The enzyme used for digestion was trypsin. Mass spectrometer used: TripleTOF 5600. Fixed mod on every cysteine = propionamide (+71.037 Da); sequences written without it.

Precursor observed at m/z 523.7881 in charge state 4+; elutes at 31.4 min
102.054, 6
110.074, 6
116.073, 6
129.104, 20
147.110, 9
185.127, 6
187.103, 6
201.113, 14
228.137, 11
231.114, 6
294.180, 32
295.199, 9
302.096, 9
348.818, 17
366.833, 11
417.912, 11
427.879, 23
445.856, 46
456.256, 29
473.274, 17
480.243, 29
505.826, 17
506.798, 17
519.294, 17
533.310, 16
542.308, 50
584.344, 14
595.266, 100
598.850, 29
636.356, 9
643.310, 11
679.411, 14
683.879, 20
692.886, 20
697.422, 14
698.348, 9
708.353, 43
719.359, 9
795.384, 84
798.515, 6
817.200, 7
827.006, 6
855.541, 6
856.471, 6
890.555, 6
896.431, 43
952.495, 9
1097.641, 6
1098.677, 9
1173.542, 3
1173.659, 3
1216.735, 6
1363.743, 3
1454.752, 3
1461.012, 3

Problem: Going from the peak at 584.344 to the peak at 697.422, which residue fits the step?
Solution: The observed gap, 113.078, agrees with the residue mass of leucine or isoleucine (L/I), 113.084.

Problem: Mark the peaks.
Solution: 102.054 [immonium E], 147.110 [y1], 185.127 [internal-AL], 294.180 [y2], 302.096 [internal-DGE], 456.256 [b4], 480.243 [y4], 506.798 [b9 2+], 533.310 [b10-H2O 2+], 542.308 [b10 2+], 584.344 [b5], 595.266 [y5], 598.850 [b11 2+], 679.411 [b6-H2O], 683.879 [b13-H2O 2+], 692.886 [b13 2+], 697.422 [b6], 698.348 [y13 2+], 708.353 [y6], 795.384 [y7], 896.431 [y8]

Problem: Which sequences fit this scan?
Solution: RAVEKLSVEALTSLDGEFK
ID confidence: secure, 99%

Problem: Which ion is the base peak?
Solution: The peak at m/z 595.266 comes from y5, that is, the last 5 residues (DGEFK), charge 1+.

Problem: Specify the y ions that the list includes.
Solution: y1, y2, y4, y5, y6, y7, y8 and y13.

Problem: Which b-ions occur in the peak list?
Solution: b4, b5, b6, b9, b10, b11 and b13.